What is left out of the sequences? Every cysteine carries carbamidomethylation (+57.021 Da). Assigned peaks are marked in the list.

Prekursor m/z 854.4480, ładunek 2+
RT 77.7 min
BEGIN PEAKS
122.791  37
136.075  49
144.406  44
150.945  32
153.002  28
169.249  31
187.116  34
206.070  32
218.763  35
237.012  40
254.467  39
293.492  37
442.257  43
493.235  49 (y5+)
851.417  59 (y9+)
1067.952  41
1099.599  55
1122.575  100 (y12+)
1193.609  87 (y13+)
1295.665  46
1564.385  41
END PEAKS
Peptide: AASALTAGTLTSLGGSSSR
Confidence: low, 60%
Neutral mass: 1706.881 Da

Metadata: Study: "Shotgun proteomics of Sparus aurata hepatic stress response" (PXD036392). Sample organism: Sparus aurata. The sample: material: liver; trial: overcrowding; time: 54 days. The protein sample was treated with trypsin for digestion. Which instrument? Q Exactive.